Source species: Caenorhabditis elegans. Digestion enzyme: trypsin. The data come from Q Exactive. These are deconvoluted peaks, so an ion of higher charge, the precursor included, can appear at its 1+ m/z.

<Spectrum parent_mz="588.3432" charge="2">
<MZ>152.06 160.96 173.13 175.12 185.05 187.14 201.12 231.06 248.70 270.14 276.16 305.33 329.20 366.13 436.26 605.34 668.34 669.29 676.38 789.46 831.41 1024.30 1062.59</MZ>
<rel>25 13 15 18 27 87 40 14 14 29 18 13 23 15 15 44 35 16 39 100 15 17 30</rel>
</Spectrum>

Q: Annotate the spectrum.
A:
- a2, 173.13
- y1, 175.12
- b2, 201.12
- b3-H2O, 270.14
- y3, 329.20
- y5, 605.34
- y6, 676.38
- y7, 789.46
- y10, 1062.59

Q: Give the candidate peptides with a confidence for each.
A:
- LSSVLAYLGPR, 0.99

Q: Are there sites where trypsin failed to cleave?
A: The peptide contains none.

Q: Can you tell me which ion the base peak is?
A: It is y7 at m/z 789.46: the last 7 residues (LAYLGPR), charge 1+.

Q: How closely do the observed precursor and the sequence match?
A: Calculated m/z 588.3428 implies an error of +0.7 ppm.

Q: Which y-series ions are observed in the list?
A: y1, y3, y5, y6, y7 and y10.